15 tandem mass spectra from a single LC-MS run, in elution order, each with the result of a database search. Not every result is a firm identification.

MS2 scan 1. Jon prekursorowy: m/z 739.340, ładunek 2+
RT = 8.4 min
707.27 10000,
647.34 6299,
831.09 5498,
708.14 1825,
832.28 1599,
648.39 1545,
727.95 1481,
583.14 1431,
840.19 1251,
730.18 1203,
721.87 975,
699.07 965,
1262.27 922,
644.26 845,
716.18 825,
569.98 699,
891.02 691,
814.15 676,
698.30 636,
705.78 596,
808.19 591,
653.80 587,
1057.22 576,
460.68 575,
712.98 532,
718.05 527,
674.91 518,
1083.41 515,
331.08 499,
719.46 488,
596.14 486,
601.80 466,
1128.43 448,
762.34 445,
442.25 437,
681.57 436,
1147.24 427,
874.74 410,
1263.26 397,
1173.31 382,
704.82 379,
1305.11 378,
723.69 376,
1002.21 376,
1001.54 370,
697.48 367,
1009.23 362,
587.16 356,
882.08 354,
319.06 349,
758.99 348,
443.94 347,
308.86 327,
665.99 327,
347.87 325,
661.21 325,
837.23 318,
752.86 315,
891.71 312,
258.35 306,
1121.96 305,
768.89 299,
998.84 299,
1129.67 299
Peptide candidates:
  SKDQQEDPEVM[Oxidation]R (99%)
Chemical formula: C58H96N18O25S; Backbone bonds with an ion: 6 of 11; From protein: 7, 8-dihydropterin-6-yl-methyl-4-(Beta-D-ribofuranosyl)aminobenzene 5'-phosphate synthase (C8U37_10847, A0A2T5IL12); Measured neutral mass: 1476.665 Da
Assignments: {"y5": 647.34, "b7": 831.09, "b7 iso1": 832.28, "y5 iso1": 648.39, "prec-18(2+)": 730.18, "b6-17": 699.07, "y10": 1262.27, "b6": 716.18, "b5-17": 569.98, "b7-17": 814.15, "b9": 1057.22, "b3": 331.08, "y9": 1147.24, "y10 iso1": 1263.26, "y8-17": 1002.21, "b5": 587.16}

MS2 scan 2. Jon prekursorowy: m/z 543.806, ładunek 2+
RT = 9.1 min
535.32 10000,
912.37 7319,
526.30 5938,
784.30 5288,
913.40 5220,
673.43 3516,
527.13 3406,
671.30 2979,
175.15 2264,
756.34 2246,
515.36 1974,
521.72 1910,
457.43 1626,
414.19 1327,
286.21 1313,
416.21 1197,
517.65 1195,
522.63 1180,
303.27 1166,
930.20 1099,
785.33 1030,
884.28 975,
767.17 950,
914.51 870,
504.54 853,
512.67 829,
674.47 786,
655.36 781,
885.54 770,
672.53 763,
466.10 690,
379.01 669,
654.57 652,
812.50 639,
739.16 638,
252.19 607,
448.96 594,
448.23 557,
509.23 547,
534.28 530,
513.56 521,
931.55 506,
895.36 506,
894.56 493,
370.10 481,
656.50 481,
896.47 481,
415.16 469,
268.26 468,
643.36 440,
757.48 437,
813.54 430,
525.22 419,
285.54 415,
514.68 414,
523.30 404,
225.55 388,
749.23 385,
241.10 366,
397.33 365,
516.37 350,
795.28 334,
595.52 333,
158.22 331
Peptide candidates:
  GVTREQIQR (95%)
Chemical formula: C44H79N17O15; Backbone bonds with an ion: 5 of 8; From protein: Elongation factor Tu (tuf, A0A2T5IP87); Measured neutral mass: 1085.597 Da
Assignments: {"b8": 912.37, "b5-17 or y4-18": 526.30, "b7": 784.30, "b8 iso1": 913.40, "y5": 673.43, "b6": 671.30, "y1": 175.15, "a7": 756.34, "y8(2+)": 515.36, "b4": 414.19, "y2-17": 286.21, "y3": 416.21, "y2": 303.27, "b7 iso1": 785.33, "y5 iso1": 674.47, "y5-18": 655.36, "b8-17": 895.36, "b8-18": 894.56, "a6": 643.36, "b5-18": 525.22}

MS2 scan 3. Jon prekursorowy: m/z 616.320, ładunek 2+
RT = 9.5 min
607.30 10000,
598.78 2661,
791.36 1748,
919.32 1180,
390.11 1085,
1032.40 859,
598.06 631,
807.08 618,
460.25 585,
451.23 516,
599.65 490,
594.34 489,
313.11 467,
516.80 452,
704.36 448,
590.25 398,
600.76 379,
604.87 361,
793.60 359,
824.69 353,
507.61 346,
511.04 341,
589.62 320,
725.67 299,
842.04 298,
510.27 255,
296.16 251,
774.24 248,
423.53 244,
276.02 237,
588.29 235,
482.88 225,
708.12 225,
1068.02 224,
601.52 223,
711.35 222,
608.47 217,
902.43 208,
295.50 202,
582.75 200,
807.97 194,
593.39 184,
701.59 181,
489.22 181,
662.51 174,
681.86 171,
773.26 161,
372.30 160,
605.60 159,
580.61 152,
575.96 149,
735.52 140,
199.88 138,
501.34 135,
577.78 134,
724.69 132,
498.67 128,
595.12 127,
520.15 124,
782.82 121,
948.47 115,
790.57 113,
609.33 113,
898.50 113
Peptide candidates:
  QAIQSNTVNEK (99%)
Chemical formula: C50H86N16O20; Backbone bonds with an ion: 8 of 10; From protein: Replicative DNA helicase loader DnaI (C8U37_10156, A0A2T5IQW9); Measured neutral mass: 1230.625 Da
Assignments: {"prec-18(2+)": 607.30, "y7": 791.36, "y8": 919.32, "y3": 390.11, "y9": 1032.40, "y8(2+)": 460.25, "b3": 313.11, "y9(2+)": 516.80, "y6": 704.36, "y5": 590.25, "b5-18": 510.27, "b3-17": 296.16, "y7-17": 774.24, "y2": 276.02, "y8-17": 902.43, "y4": 489.22}

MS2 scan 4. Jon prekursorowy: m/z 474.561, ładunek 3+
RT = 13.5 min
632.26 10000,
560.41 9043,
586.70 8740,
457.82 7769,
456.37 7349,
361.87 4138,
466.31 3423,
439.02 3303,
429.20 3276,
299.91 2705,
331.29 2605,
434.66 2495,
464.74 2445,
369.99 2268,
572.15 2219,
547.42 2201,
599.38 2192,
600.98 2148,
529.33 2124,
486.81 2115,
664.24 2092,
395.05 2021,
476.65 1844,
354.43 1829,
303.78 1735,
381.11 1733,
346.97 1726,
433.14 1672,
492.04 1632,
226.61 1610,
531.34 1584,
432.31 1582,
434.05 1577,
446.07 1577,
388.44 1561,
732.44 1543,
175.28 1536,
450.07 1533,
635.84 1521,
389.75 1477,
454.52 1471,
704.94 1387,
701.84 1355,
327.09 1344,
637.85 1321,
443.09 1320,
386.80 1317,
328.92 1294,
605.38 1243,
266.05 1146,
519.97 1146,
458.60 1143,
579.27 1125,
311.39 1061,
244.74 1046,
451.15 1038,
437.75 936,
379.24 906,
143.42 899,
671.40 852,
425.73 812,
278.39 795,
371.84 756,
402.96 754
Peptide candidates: no confident match
Measured neutral mass: 1420.661 Da

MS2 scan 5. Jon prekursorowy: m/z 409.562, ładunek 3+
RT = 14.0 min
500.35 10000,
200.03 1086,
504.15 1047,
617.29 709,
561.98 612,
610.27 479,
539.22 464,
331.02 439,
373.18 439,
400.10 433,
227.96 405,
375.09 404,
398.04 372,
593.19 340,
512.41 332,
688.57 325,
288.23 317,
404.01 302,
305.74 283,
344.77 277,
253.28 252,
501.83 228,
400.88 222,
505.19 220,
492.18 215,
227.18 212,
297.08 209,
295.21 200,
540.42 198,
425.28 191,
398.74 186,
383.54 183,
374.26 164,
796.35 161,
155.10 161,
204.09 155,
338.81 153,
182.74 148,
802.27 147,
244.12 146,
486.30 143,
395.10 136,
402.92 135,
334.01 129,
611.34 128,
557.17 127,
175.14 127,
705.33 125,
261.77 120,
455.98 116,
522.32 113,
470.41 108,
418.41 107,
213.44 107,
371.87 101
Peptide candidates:
  SRPYIANHLR (90%)
Chemical formula: C54H87N19O14; Backbone bonds with an ion: 5 of 9; From protein: Chromosome segregation DNA-binding protein (C8U37_11311, A0A2T5IIF8); Measured neutral mass: 1225.664 Da
Assignments: {"b4": 504.15, "b5": 617.29, "y5": 610.27, "y4": 539.22, "y2": 288.23, "y5(2+)": 305.74, "b6(2+)": 344.77, "b4 iso1": 505.19, "y8(2+)": 492.18, "y4 iso1": 540.42, "y5 iso1": 611.34}

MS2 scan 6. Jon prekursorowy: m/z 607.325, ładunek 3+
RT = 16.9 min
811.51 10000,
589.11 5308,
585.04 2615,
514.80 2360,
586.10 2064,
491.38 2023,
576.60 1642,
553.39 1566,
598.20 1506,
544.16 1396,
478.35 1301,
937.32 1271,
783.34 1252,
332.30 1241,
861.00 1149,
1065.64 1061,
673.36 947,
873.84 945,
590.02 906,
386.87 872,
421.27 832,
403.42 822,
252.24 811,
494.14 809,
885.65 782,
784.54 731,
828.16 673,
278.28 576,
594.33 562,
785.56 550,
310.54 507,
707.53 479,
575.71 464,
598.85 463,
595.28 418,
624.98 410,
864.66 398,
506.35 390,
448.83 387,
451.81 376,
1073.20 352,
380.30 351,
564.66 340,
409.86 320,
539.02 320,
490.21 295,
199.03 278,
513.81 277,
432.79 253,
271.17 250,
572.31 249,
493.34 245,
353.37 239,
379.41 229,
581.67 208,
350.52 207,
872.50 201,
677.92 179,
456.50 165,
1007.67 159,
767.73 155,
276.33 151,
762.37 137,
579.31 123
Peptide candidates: not identified
Measured neutral mass: 1818.953 Da

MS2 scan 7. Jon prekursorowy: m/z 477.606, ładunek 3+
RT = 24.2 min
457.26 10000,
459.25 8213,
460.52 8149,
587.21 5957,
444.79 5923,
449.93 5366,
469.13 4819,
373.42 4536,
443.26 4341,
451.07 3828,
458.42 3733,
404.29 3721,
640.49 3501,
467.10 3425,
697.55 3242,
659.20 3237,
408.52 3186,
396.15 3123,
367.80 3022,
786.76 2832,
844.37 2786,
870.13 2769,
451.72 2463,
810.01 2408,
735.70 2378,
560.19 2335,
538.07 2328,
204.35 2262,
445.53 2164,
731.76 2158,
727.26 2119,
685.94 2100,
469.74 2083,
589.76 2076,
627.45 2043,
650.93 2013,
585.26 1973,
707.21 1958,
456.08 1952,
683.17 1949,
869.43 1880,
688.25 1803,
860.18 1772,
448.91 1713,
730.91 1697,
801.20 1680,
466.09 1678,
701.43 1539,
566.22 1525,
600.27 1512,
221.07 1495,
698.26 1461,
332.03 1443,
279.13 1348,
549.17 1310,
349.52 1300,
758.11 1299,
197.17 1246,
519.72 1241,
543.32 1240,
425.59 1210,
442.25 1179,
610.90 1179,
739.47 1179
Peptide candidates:
  LGEKVIGFGSPQAK (99%)
Chemical formula: C65H107N17O19; Backbone bonds with an ion: 6 of 13; From protein: ATP-dependent Clp protease ATP-binding subunit ClpX (clpX, A0A2T5ILN0); Measured neutral mass: 1429.796 Da
Assignments: {"y6": 587.21, "y4": 443.26, "b6": 640.49, "b7": 697.55, "y13(2+)": 659.20, "y8(2+)": 396.15, "y7(2+)": 367.80, "b8": 844.37, "b7(2+)": 349.52, "b11(2+)": 543.32}

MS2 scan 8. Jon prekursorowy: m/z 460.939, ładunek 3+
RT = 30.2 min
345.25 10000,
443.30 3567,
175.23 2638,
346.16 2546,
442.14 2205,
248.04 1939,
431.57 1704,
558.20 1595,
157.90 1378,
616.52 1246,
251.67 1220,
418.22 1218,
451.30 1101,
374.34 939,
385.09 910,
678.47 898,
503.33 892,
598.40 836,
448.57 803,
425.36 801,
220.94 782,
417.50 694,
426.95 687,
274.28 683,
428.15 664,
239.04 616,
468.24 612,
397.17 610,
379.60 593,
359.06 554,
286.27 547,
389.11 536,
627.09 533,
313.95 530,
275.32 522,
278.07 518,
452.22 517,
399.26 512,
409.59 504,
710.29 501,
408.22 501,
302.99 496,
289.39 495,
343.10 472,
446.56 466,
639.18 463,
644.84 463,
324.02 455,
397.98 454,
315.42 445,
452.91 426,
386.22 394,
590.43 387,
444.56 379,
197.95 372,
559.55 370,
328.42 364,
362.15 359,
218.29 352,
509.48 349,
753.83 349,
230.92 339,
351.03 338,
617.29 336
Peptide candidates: none found
Measured neutral mass: 1379.795 Da

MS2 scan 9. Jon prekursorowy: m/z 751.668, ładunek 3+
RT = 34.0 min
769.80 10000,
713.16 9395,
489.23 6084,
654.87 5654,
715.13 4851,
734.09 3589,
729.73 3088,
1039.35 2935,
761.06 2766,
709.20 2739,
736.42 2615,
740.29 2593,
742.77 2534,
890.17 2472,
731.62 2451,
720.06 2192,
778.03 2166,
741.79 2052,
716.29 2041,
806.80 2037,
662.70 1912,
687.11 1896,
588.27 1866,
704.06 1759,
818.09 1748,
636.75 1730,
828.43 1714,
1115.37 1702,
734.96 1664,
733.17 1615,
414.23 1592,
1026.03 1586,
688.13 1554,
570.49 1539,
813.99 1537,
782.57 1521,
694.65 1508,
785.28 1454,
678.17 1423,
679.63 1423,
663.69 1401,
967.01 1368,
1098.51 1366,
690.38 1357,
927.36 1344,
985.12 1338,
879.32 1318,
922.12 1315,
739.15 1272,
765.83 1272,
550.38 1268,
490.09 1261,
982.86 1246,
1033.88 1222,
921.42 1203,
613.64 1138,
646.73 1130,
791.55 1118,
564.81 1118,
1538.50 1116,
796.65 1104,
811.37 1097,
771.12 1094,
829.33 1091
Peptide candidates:
  HEADM[Oxidation]EGYETFVIPDDVGGR (90%)
Chemical formula: C96H141N25O36S; Backbone bonds with an ion: 6 of 19; From protein: Glucose-6-phosphate isomerase (pgi, A0A2T5IJ61); Measured neutral mass: 2251.982 Da
Assignments: {"b13(2+)": 769.80, "b12(2+)": 713.16, "b11-18(2+)": 654.87, "y7": 715.13, "y13(2+)": 734.09, "b13-18(2+)": 761.06, "y7 iso1": 716.29, "y11(2+)": 588.27, "y8": 828.43, "y9": 927.36, "b17(2+)": 982.86, "b13": 1538.50, "y8-17": 811.37, "y8 iso1": 829.33}

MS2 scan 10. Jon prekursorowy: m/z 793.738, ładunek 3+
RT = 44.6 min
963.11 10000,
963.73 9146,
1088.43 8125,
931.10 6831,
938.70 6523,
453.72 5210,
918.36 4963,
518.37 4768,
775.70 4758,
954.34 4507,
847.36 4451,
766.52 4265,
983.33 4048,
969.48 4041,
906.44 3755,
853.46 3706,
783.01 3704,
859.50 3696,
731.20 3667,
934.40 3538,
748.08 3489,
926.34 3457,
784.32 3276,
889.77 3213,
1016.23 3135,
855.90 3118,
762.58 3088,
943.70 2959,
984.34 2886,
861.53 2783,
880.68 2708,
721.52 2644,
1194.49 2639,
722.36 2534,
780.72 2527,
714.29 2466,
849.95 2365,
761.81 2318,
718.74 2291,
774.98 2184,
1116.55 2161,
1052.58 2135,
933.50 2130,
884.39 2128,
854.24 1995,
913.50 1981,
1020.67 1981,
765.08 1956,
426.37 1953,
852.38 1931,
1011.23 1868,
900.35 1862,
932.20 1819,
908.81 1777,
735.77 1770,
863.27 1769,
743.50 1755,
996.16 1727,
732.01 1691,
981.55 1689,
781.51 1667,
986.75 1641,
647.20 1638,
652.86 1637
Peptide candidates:
  IGLAVPAYM[Oxidation]DVDSIADLTDQAGK (90%)
Chemical formula: C103H167N25O37S; Backbone bonds with an ion: 5 of 22; From protein: Glycine betaine/proline transport system substrate-binding protein (C8U37_11060, A0A2T5IK12); Measured neutral mass: 2378.192 Da
Assignments: {"y18(2+)": 963.73, "b21(2+)": 1088.43, "y9": 918.36, "y5": 518.37, "y8": 847.36, "b14(2+)": 731.20, "y7-18": 714.29, "y9-18": 900.35}

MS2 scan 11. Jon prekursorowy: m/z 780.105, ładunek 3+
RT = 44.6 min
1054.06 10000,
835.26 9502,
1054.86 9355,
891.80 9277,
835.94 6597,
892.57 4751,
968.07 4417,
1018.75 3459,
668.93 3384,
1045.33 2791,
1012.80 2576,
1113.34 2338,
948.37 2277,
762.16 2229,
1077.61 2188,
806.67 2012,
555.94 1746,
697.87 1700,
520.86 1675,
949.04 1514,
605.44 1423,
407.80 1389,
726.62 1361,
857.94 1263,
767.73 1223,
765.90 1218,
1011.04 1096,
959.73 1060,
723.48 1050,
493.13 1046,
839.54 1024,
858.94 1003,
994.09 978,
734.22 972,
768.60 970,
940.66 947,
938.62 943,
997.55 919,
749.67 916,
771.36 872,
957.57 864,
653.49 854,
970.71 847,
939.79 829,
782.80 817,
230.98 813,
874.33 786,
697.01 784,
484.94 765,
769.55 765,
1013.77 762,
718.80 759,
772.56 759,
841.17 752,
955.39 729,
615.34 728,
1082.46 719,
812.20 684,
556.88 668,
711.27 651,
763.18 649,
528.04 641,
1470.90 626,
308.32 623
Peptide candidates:
  LAEEILGDAEAIELVPVTAKTR (99%)
Chemical formula: C103H176N26O35; Backbone bonds with an ion: 11 of 21; From protein: Amino acid ABC transporter substrate-binding protein (PAAT family) (C8U37_11425, A0A2T5IHG3); Measured neutral mass: 2337.293 Da
Assignments: {"y16(2+)": 835.26, "y17(2+)": 891.80, "b19(2+)": 968.07, "b6 or b13-18(2+)": 668.93, "y19(2+)": 1012.80, "y10": 1113.34, "y18(2+)": 948.37, "y20(2+)": 1077.61, "y15(2+)": 806.67, "b5": 555.94, "b14(2+)": 734.22, "y14(2+)": 749.67, "y20(3+)": 718.80, "b8": 841.17, "b21(2+)": 1082.46, "b5 iso1": 556.88, "a5": 528.04}

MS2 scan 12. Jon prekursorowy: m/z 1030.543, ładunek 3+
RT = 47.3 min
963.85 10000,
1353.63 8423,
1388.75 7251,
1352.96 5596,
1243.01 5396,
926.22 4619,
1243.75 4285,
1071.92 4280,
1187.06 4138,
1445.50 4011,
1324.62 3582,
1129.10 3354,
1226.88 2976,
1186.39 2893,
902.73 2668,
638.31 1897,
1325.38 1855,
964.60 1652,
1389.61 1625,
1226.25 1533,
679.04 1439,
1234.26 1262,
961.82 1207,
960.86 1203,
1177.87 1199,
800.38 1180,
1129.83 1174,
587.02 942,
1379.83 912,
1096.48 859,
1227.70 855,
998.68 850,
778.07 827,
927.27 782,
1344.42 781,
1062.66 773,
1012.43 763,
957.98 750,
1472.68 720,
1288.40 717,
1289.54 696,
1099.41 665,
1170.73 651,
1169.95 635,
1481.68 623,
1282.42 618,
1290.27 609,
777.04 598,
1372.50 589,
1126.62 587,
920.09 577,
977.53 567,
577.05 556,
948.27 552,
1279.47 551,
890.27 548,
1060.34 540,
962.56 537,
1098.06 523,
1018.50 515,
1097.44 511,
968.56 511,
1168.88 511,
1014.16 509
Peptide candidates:
  SILAGYLDDSTQILKDRFATQDYGVATK (99%)
Chemical formula: C137H217N35O46; Backbone bonds with an ion: 12 of 27; From protein: Amino acid ABC transporter substrate-binding protein (PAAT family) (C8U37_11425, A0A2T5IHG3); Measured neutral mass: 3088.607 Da
Assignments: {"y26(3+)": 963.85, "y24(2+)": 1353.63, "y25(2+)": 1388.75, "y22(2+)": 1243.01, "y25(3+)": 926.22, "y19(2+)": 1071.92, "y21(2+)": 1187.06, "y26(2+)": 1445.50, "y23(2+)": 1324.62, "y20(2+)": 1129.10, "b22(2+)": 1226.88, "y24(3+)": 902.73, "y6": 638.31, "y12(2+)": 679.04, "y22-18(2+)": 1234.26, "y21-18(2+)": 1177.87, "y14(2+)": 800.38, "y25-18(2+)": 1379.83, "b20-18(2+) or b20-17(2+)": 1096.48, "y17(2+)": 977.53}

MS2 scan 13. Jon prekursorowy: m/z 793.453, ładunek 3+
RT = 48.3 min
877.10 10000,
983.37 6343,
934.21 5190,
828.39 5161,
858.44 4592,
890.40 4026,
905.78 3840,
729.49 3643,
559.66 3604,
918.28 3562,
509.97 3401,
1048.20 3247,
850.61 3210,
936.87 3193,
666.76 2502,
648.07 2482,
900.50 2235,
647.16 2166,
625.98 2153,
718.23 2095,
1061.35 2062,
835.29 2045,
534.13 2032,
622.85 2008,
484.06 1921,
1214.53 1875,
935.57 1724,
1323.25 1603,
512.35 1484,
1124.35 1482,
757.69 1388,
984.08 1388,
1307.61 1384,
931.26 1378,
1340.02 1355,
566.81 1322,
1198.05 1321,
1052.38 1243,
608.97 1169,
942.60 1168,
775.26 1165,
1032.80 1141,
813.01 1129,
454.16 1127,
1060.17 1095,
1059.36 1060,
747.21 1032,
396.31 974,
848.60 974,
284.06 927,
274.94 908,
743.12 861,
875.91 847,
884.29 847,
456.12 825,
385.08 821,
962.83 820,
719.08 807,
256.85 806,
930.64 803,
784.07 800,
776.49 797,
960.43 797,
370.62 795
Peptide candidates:
  LGLEVNPDIPLITSVGRLTDQK (90%)
Chemical formula: C105H180N28O34; Backbone bonds with an ion: 6 of 21; From protein: Glycogen synthase (glgA, A0A2T5IN53); Measured neutral mass: 2377.337 Da
Assignments: {"y16(2+)": 877.10, "y18(2+)": 983.37, "y17(2+)": 934.21, "y15(2+)": 828.39, "y19(2+)": 1048.20, "b18-18(2+)": 935.57, "b5": 512.35, "b3": 284.06, "y2": 274.94}

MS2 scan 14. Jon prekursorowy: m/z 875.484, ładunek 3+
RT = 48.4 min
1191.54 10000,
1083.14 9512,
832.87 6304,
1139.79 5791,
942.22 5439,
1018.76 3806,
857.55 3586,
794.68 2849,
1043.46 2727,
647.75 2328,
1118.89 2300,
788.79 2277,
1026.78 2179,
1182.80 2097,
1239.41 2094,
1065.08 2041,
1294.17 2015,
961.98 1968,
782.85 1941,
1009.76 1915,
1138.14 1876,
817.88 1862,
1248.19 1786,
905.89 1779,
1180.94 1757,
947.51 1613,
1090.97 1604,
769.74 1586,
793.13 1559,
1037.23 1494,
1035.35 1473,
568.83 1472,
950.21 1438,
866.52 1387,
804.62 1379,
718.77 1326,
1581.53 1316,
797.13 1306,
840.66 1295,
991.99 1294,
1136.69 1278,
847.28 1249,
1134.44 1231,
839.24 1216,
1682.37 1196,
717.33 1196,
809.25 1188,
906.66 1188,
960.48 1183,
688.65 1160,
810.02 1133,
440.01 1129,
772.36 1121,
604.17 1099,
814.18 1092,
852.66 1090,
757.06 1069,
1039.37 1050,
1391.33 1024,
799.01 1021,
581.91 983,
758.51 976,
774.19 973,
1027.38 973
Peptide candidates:
  EIPGGATETLLVLDATTGQNALIQAK (60%)
Measured neutral mass: 2623.430 Da
Assignments: {"y24(2+)": 1191.54, "b22(2+)": 1083.14, "b17-18(2+)": 832.87, "b23(2+)": 1139.79, "y9": 942.22, "y10": 1043.46, "b13(2+)": 647.75, "y24-18(2+)": 1182.80, "y25(2+)": 1248.19, "y15(2+)": 772.36, "b21(2+)": 1027.38}

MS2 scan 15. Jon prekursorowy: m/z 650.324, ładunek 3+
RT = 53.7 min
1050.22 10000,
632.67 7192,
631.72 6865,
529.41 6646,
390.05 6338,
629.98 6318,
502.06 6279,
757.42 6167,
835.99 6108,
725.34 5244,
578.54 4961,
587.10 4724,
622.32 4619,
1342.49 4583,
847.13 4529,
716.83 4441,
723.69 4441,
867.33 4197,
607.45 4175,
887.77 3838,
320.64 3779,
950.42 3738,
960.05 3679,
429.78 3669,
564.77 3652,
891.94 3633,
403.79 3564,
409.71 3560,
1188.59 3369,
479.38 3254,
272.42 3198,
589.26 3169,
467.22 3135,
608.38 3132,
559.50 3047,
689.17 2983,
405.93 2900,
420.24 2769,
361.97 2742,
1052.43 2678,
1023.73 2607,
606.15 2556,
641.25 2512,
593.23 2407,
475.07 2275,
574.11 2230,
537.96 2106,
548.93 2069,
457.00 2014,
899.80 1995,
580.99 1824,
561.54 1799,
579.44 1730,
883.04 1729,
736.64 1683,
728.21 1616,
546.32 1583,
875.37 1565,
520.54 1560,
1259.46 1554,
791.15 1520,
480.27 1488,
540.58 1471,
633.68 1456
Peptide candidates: no peptide assigned
Measured neutral mass: 1947.950 Da

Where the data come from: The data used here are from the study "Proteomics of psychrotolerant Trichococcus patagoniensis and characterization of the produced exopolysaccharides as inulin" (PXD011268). Material from Trichococcus patagoniensis was analysed. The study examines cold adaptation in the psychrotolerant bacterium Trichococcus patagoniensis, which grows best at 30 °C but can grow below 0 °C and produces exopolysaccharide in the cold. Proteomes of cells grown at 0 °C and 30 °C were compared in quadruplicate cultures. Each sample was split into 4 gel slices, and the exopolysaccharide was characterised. Recorded for this sample: strain: DSM 18806T; material: cells; treatment: growth at 0 °C; extract: French press lysate, in-gel tryptic digest; fraction: gel slice c. Protein digestion was performed with trypsin. Measured on LTQ Orbitrap (CID). Low-resolution MS/MS; allow 0.5 m/z on fragment masses.